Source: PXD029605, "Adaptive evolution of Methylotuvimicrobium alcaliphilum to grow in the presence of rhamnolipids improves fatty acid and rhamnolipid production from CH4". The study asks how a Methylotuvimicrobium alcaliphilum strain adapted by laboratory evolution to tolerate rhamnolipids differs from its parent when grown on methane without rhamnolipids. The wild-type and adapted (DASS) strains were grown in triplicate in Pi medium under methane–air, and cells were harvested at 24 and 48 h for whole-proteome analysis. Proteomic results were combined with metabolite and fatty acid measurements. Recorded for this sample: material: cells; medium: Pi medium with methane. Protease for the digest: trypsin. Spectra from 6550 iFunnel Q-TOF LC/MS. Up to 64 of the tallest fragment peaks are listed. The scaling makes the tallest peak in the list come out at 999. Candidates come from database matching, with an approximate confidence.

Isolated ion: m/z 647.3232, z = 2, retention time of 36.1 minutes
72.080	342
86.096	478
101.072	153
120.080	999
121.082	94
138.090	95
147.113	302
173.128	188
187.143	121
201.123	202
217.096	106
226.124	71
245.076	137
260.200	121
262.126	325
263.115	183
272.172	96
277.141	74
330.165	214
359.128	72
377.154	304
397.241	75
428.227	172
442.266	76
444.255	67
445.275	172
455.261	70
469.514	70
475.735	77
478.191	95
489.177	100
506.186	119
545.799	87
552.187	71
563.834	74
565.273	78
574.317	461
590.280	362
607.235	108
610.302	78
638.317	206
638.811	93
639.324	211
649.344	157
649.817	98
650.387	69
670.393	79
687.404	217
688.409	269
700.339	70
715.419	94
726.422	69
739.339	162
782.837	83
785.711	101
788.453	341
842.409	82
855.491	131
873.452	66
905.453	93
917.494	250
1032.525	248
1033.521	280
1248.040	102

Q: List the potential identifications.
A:
1. GGFDETIENALK - almost certain, 99%

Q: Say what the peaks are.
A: 86.10 [L/I immonium] | 120.08 [F immonium] | 121.08 [F immonium 13C] | 147.11 [y1] | 245.08 [int(DE)] | 260.20 [y2] | 445.28 [y4] | 478.19 [a5] | 506.19 [b5] | 574.32 [y5] | 607.24 [b6] | 610.30 [y11-NH3++] | 638.32 [parent-H2O++] | 638.81 [parent-NH3++] | 687.40 [y6] | 788.45 [y7] | 917.49 [y8] | 1032.53 [y9] | 1033.52 [y9 13C]

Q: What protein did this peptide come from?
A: Alginate export domain-containing protein (MEALZ_2285, G4SU60), residues 33 to 44.

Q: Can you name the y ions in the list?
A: y1, y2, y4, y5, y6, y7, y8 and y9.

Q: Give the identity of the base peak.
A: The ion at m/z 120.080 is F immonium, corresponding to the immonium ion of phenylalanine.